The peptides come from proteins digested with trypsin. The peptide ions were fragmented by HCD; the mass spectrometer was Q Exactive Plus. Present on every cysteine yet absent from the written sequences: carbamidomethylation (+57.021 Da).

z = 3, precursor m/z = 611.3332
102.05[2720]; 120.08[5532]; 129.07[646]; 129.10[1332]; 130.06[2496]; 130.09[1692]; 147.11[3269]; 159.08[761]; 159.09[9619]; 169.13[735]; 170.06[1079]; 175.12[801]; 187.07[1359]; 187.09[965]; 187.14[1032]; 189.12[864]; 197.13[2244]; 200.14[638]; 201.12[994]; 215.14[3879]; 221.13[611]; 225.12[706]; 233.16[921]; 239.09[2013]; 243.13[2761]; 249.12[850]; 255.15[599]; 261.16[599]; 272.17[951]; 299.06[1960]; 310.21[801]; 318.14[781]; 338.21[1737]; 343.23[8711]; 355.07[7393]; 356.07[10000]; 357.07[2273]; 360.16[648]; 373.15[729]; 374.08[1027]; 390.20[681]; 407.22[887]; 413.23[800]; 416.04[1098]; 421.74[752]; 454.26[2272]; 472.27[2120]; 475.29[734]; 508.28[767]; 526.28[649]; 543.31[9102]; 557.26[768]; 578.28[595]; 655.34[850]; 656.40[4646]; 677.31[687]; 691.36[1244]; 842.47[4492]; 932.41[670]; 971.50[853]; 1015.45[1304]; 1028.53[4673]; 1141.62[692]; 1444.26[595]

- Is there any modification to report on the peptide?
  None to report.

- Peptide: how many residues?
  16 residues in total.

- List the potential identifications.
  1. ELISTFIGEWLAEPVK [confident]

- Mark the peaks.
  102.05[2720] a1+; 120.08[5532] immonium F; 129.07[646] ?; 129.10[1332] y1-H2O+; 130.06[2496] ?; 130.09[1692] y1-NH3+; 147.11[3269] y1+; 159.08[761] GE-CO internal; 159.09[9619] immonium W; 169.13[735] PV-CO internal; 170.06[1079] ?; 175.12[801] ?; 187.07[1359] GE internal; 187.09[965] ?; 187.14[1032] ?; 189.12[864] ?; 197.13[2244] PV internal; 200.14[638] ?; 201.12[994] IS internal; 215.14[3879] a2+; 221.13[611] TF-CO internal; 225.12[706] b2-H2O+; 233.16[921] FI-CO internal; 239.09[2013] ?; 243.13[2761] b2+; 249.12[850] TF internal; 255.15[599] ?; 261.16[599] FI internal; 272.17[951] ?; 299.06[1960] ?; 310.21[801] ?; 318.14[781] ?; 338.21[1737] b3-H2O+; 343.23[8711] y3+; 355.07[7393] ?; 356.07[10000] ?; 357.07[2273] ?; 360.16[648] ?; 373.15[729] GEW internal; 374.08[1027] ?; 390.20[681] ?; 407.22[887] ?; 413.23[800] y7-NH3++; 416.04[1098] ?; 421.74[752] y7++; 454.26[2272] y4-H2O+; 472.27[2120] y4+; 475.29[734] ?; 508.28[767] ?; 526.28[649] b5-H2O+; 543.31[9102] y5+; 557.26[768] ?; 578.28[595] ?; 655.34[850] ?; 656.40[4646] y6+; 677.31[687] ?; 691.36[1244] b6+; 842.47[4492] y7+; 932.41[670] ?; 971.50[853] y8+; 1015.45[1304] ?; 1028.53[4673] y9+; 1141.62[692] y10+; 1444.26[595] ?

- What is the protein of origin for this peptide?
  Serine protease EDA2 (AXG93_685s1100, A0A176WHN4), residues 493 to 508.